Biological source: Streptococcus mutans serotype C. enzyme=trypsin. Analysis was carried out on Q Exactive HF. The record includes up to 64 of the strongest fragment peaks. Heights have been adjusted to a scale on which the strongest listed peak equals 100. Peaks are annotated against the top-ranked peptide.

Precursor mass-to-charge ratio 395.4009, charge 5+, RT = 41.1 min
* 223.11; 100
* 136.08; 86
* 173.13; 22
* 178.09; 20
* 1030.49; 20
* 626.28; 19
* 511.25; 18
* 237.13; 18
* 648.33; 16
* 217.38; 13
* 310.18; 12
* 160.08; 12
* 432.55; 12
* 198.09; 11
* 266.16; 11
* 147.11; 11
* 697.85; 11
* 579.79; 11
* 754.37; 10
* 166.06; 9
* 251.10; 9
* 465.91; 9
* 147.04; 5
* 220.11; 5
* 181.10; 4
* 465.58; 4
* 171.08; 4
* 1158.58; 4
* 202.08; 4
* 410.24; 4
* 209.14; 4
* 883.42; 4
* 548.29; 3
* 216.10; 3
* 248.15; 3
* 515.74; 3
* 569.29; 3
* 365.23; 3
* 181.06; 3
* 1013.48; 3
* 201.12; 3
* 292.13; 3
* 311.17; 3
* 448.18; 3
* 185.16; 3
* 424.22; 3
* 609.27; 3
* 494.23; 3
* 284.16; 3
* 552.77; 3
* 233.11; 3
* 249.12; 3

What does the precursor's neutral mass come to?
1971.968 Da; that is (m/z − 1.00728) times 5.

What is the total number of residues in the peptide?
Length: 16 residues.

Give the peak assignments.
147.11 y1+ +K, 310.18 y2+ +Y, 424.22 y3+ +N, 511.25 y4+ +S, 626.28 y5+ +D, 754.37 y6+ +K, 883.42 y7+ +E, 1030.49 y8+ +F, 515.74 y8++, 1158.58 y9+ +K, 579.79 y9++, 648.33 y10++ +H, 432.55 y10+++, 697.85 y11++ +V, 465.58 y11+++, 251.10 b2+ +SY, 494.23 y4-NH3+, 448.18 b4-H2O+, 223.11 a2+, 173.13 SI-CO internal, 198.09 QS-H2O internal, 201.12 SI internal, 202.08 SN internal, 209.14 VH-CO internal, 216.10 QS internal, 237.13 VH internal, 266.16 HK internal, 292.13 YQ internal, 136.08 immonium Y

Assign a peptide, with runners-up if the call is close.
  SYQSIVHKFEKDSNYK | confident

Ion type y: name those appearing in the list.
y1, y2, y3, y4, y5, y6, y7, y8, y9, y10 and y11.